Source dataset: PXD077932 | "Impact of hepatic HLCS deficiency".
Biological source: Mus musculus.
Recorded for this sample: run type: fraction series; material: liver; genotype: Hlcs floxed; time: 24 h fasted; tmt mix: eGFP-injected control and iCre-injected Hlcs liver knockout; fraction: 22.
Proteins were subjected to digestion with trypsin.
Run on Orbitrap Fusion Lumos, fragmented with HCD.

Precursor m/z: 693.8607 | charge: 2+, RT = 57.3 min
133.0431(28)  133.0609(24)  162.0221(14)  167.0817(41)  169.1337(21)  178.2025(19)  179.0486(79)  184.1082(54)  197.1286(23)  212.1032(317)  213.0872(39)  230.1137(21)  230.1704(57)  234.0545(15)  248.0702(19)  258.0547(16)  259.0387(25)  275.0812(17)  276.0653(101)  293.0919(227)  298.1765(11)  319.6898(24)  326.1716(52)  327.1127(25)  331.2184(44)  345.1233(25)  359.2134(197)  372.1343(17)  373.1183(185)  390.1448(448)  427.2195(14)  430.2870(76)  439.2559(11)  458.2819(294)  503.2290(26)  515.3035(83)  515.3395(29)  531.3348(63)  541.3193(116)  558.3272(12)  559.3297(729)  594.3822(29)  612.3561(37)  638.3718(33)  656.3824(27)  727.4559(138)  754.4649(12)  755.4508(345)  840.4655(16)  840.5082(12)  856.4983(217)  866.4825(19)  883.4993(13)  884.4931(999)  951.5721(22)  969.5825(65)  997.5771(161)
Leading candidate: (tmt)-EVTPVELPNC(cam)
Confidence: 0.99
Theoretical neutral mass: 1385.7064 Da
Mass error: +0.4 ppm
Cleavages seen: 9 of 9
Protein match: Serum paraoxonase/arylesterase 1 (Pon1, P52430)
Location: 33-42
Species: Mus musculus
Neutral mass: 1385.707 Da
Specificity: one end was not made by the enzyme
Order taken from the database: none
Identified fragments:
133.0431(28)(immonium C(cam))  133.0609(24)(n/a)  162.0221(14)(n/a)  167.0817(41)(n/a)  169.1337(21)(internal PV-CO)  178.2025(19)(n/a)  179.0486(79)(y1)  184.1082(54)(internal PN-CO)  197.1286(23)(internal PV)  212.1032(317)(internal PN)  213.0872(39)(n/a)  230.1137(21)(n/a)  230.1704(57)(whole tag)  234.0545(15)(n/a)  248.0702(19)(n/a)  258.0547(16)(n/a)  259.0387(25)(n/a)  275.0812(17)(y2-H2O)  276.0653(101)(y2-NH3)  293.0919(227)(y2)  298.1765(11)(internal VTP)  319.6898(24)(n/a)  326.1716(52)(internal PVE)  327.1127(25)(n/a)  331.2184(44)(a1)  345.1233(25)(n/a)  359.2134(197)(b1)  372.1343(17)(y3-H2O)  373.1183(185)(y3-NH3)  390.1448(448)(y3)  427.2195(14)(internal TPVE)  430.2870(76)(a2)  439.2559(11)(internal PVEL)  458.2819(294)(b2)  503.2290(26)(y4)  515.3035(83)(n/a)  515.3395(29)(n/a)  531.3348(63)(a3)  541.3193(116)(b3-H2O)  558.3272(12)(n/a)  559.3297(729)(b3)  594.3822(29)(n/a)  612.3561(37)(n/a)  638.3718(33)(b4-H2O)  656.3824(27)(b4)  727.4559(138)(a5)  754.4649(12)(n/a)  755.4508(345)(b5)  840.4655(16)(n/a)  840.5082(12)(n/a)  856.4983(217)(a6)  866.4825(19)(b6-H2O)  883.4993(13)(n/a)  884.4931(999)(b6)  951.5721(22)(n/a)  969.5825(65)(a7)  997.5771(161)(b7)